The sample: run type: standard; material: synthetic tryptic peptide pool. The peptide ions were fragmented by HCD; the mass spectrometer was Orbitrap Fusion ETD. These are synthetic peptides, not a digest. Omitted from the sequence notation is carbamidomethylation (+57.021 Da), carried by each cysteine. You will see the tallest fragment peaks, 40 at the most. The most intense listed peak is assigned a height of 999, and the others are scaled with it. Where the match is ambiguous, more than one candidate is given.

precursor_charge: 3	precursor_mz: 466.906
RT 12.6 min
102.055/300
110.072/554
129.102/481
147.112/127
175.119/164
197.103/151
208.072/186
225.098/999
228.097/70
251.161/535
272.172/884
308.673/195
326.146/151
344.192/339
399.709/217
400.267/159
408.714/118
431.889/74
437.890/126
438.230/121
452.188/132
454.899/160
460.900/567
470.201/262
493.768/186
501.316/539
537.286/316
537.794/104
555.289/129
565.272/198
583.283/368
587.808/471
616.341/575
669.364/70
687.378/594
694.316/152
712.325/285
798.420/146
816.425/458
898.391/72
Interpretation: SHTSGIEADTKPR (prob. 99%)
Chemical formula: C57H95N19O22 | Theoretical neutral mass: 1397.6899 Da | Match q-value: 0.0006 | Residues the ladder does not order: none
Interpreted peaks:
102.055/300 [immonium E]
110.072/554 [immonium H]
129.102/481 [unknown]
147.112/127 [unknown]
175.119/164 [y1]
197.103/151 [a2]
208.072/186 [unknown]
225.098/999 [b2]
228.097/70 [unknown]
251.161/535 [y4²⁺]
272.172/884 [y2]
308.673/195 [y5²⁺]
326.146/151 [b3]
344.192/339 [y6²⁺]
399.709/217 [y7-H2O²⁺]
400.267/159 [y3]
408.714/118 [y7²⁺]
431.889/74 [unknown]
437.890/126 [y12³⁺]
438.230/121 [y12³⁺ iso1]
452.188/132 [b5-H2O]
454.899/160 [unknown]
460.900/567 [precursor-H2O³⁺]
470.201/262 [b5]
493.768/186 [y9²⁺]
501.316/539 [y4]
537.286/316 [y10²⁺]
537.794/104 [y10²⁺ iso1]
555.289/129 [a6]
565.272/198 [b6-H2O]
583.283/368 [b6]
587.808/471 [y11²⁺]
616.341/575 [y5]
669.364/70 [y6-H2O]
687.378/594 [y6]
694.316/152 [b7-H2O]
712.325/285 [b7]
798.420/146 [unknown]
816.425/458 [y7]
898.391/72 [b9]